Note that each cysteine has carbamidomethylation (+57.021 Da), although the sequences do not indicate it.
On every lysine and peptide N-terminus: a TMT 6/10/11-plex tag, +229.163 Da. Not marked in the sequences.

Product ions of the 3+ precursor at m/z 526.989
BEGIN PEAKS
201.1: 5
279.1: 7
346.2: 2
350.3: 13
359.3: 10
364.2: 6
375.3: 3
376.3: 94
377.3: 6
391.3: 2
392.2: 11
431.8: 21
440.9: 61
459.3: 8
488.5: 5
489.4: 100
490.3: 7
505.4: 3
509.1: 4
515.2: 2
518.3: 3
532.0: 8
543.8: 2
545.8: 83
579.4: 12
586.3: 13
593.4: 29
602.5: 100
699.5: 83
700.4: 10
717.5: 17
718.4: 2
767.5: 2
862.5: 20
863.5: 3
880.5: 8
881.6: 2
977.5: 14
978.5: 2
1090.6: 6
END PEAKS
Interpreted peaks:
350.3  b4++
359.3  y4++ or y1-NH3
376.3  y1
377.3  y1 isotope
431.8  b5++
440.9  y5++
488.5  y6-H2O++
489.4  y2
490.3  y2 isotope
545.8  b7++
586.3  b3
593.4  b8-H2O++
602.5  y3
699.5  b4
700.4  b4 isotope
717.5  y4
718.4  y4 isotope
862.5  b5
863.5  b5 isotope
880.5  y5
881.6  y5 isotope
977.5  b6
978.5  b6 isotope
1090.6  b7
Top hit: DQLIYN(deam)LLK
Confidence in the match: very high
Mods: deamidation on N6
Backbone bonds with an ion: 6 of 8
Protein: L-lactate dehydrogenase A chain (LDHA, P00338)
Protein positions: 6-14
Measured neutral mass: 1577.945 Da
Order not fixed by the main ion series: D1-L3

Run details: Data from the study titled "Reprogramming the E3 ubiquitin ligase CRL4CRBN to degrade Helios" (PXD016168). organism=Homo sapiens. The sample: run type: fraction series; strain: Jurkat; material: cells; health: T-cell acute lymphoblastic leukemia cell line; time: 4 hours; tmt channels: vehicle (DMSO) x3, ALV1 1 µM, ALV2 1 µM; fraction: 1. Digested with trypsin. Instrument = Orbitrap Fusion Lumos; fragmentation = CID. MS2 resolution: low (0.5 m/z tolerance).